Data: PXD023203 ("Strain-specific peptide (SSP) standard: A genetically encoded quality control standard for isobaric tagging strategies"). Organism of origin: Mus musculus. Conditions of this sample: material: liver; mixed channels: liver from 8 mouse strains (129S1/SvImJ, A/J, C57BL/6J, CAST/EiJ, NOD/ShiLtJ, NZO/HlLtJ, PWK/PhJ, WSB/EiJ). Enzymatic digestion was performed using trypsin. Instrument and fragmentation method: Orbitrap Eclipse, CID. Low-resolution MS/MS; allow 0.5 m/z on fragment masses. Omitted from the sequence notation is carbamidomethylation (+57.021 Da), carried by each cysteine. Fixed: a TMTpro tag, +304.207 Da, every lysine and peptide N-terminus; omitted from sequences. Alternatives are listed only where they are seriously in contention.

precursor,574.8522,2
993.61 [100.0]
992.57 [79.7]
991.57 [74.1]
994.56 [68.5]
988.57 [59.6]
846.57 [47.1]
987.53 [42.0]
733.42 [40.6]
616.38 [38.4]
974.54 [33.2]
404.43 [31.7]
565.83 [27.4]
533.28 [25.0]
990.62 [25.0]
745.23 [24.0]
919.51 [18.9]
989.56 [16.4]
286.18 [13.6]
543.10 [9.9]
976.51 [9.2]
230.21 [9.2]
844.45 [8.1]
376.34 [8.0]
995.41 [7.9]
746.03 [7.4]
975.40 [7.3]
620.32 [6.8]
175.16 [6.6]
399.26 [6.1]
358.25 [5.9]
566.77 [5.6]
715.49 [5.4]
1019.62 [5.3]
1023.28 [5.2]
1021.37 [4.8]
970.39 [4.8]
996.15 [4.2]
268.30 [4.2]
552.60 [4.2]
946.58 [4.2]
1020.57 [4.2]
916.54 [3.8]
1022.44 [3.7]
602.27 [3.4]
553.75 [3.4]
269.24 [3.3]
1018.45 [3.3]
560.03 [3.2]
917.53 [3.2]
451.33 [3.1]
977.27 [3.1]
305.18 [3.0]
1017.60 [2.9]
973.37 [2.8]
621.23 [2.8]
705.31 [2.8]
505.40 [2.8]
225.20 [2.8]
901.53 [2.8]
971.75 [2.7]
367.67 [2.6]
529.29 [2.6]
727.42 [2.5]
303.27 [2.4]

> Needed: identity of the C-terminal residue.
R (arginine).

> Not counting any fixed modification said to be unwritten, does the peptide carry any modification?
No.

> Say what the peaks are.
846.57 = b5, 733.42 = b4, 616.38 = y5, 974.54 = b6, 404.43 = b1, 565.83 = precursor-H2O 2+, 533.28 = b2, 745.23 = y6, 286.18 = y2-NH3, 376.34 = a1, 746.03 = y6 iso1, 975.40 = b6 iso1, 620.32 = b3, 175.16 = y1, 399.26 = y3-NH3, 715.49 = b4-H2O, 946.58 = a6, 602.27 = b3-H2O, 621.23 = b3 iso1, 505.40 = a2, 529.29 = y4, 727.42 = y6-H2O, 303.27 = y2

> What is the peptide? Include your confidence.
1) VESLIQR (high)

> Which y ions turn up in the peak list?
y1, y2, y4, y5 and y6.

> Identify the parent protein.
Peroxisomal acyl-coenzyme A oxidase 2 (Acox2, Q9QXD1), residues 53 to 59.

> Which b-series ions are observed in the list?
b1, b2, b3, b4, b5 and b6.